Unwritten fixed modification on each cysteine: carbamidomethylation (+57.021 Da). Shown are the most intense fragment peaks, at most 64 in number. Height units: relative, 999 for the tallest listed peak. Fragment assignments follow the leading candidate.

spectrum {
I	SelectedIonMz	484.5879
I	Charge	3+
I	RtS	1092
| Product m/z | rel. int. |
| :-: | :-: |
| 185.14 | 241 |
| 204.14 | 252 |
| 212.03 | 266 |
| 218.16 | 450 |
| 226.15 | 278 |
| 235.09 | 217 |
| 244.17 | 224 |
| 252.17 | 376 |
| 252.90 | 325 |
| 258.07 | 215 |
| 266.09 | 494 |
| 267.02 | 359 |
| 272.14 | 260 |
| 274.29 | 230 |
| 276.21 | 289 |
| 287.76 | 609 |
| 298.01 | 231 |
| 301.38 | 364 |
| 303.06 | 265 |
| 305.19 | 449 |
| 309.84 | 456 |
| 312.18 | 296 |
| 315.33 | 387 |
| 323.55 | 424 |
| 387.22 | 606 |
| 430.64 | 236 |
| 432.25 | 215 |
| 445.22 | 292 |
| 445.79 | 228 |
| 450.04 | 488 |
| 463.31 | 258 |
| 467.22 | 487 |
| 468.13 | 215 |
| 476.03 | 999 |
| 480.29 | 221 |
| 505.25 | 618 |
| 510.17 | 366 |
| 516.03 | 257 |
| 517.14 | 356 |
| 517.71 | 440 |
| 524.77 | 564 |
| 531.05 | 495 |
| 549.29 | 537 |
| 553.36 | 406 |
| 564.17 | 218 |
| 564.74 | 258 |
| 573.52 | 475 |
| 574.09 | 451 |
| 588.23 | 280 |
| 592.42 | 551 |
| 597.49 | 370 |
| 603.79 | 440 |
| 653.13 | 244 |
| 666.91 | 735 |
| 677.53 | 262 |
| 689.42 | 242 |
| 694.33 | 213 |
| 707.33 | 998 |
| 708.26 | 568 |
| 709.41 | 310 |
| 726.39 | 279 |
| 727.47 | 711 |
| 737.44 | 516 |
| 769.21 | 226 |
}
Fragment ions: 218.16: y2 | 305.19: y3 | 430.64: b8(2+) | 505.25: y5 | 524.77: b10(2+) | 549.29: b5 | 592.42: y6 | 707.33: y7 | 708.26: y7+i
Top candidate: VPHNTPVDSTVSAK [very high]
Modifications: none
Calculated monoisotopic mass: 1450.7416 Da
Precursor error: +0.2 ppm
Bonds covered: 7 of 13
Protein match: Next to BRCA1 gene 1 protein (Nbr1, A2A4N8)
Observed mass: 1450.742 Da
Residues whose order the peaks leave open: V1-T5, P6-V7, A13-K14

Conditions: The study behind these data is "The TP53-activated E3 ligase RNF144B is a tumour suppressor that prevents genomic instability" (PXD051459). The sample was obtained from Mus musculus. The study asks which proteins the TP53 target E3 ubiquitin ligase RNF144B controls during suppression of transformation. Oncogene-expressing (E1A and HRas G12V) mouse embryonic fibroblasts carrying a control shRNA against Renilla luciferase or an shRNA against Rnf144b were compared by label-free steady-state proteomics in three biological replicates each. Sample details: material: oncogene-expressing (E1A, HRas G12V) mouse embryonic fibroblasts; genotype: control shRNA (Renilla); medium: DMEM with 10% FBS. Enzyme: trypsin. Run on Orbitrap Eclipse, fragmented with HCD. Fragment masses are of low resolution, good to about 0.5 m/z.